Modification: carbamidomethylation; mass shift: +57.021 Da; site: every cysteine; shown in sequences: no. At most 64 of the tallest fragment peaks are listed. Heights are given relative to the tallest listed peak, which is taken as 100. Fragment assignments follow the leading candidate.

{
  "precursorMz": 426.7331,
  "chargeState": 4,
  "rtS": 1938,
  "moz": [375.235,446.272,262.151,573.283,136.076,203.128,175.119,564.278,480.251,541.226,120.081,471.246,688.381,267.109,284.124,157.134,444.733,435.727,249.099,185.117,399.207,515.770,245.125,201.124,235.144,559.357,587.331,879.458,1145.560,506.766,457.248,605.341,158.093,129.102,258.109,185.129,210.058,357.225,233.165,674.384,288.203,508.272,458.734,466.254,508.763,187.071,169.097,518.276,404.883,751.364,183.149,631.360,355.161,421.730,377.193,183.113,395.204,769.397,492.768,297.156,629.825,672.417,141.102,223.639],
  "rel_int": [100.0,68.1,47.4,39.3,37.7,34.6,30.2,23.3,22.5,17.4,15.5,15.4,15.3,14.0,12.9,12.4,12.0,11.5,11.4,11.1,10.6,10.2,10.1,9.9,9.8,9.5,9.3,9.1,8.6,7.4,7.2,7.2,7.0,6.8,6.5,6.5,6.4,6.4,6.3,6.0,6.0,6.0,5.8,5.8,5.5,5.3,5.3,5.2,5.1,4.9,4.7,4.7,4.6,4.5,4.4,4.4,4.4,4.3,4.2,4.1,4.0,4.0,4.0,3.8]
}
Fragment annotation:
141.102,internal-PA-CO
157.134,internal-LA-CO
158.093,y1-NH3
169.097,internal-PA
175.119,y1
183.113,internal-LS-H2O
185.129,internal-LA
187.071,internal-AD
201.124,internal-LS
223.639,y4^2
245.125,y2-NH3
249.099,b2-H2O
258.109,internal-ADA
262.151,y2
267.109,b2
284.124,internal-PAD
355.161,internal-PADA
357.225,y3-H2O
375.235,y3
377.193,b3-H2O
395.204,b3
435.727,b8-H2O^2
444.733,b8^2
446.272,y4
471.246,b9-H2O^2
480.251,b9^2
506.766,b10-H2O^2
515.770,b10^2
541.226,internal-PADAAD
559.357,y5
564.278,b11-H2O^2
573.283,b11^2
587.331,b5-H2O
605.341,b5
629.825,b12^2
674.384,y6
1145.560,b11
Likeliest peptide: EHKPLPADAADLALSR
Match confidence: near certain
Chemical formula: C74H122N22O24; Calculated mass: 1702.9002 Da; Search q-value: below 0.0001; Taxon: Cupriavidus necator; Observed mass: 1702.903 Da; Order not fixed by the main ion series: E1-H2, P4-L5, P6-D8

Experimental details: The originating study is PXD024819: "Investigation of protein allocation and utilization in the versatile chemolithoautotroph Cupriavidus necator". The sample analysed here came from Cupriavidus necator H16. Sample conditions: strain: H16 (DSM 428); genome: GCA_000009285.2; material: whole cells; setting: chemostat steady state; medium: minimal medium, ammonium limitation (fructose carbon source); dilution rate: 0.20 per hour. Protein cleavage by trypsin. Fragmentation was carried out by HCD, with Q Exactive HF as the instrument.